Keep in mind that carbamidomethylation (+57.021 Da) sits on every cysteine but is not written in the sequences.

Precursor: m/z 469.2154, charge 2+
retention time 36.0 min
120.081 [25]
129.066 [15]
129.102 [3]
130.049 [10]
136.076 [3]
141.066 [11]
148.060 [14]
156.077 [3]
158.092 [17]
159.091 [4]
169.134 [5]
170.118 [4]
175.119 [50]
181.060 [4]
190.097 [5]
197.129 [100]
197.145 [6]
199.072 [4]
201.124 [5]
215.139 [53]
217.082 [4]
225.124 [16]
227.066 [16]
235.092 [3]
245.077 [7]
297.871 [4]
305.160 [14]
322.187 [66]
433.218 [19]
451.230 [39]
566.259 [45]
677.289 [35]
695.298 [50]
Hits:
#1 ELEDEFR 99%
Calculated monoisotopic mass: 936.4189 Da; Matched intensity: 69%; Stretches of unproven order: E1-L2
Labelled peaks: 322.187 = y2, 215.139 = a2, 695.298 = y5, 175.119 = y1, 566.259 = y4, 451.230 = y3, 677.289 = y5-H2O, 120.081 = imm F, 433.218 = y3-H2O, 158.092 = y1-NH3, 225.124 = b2-H2O, 227.066 = internal-ED-H2O, 305.160 = y2-NH3, 245.077 = internal-ED, 217.082 = internal-ED-CO

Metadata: Organism(s): Arabidopsis thaliana. Experimental condition: material: seedlings; time: 10 days growth; medium: liquid half-strength Murashige and Skoog with 1% sucrose; extract: microsomal fraction, anti-GFP immunoprecipitation. Digestion of the proteins employed trypsin. Spectra were recorded on Q Exactive HF using HCD fragmentation.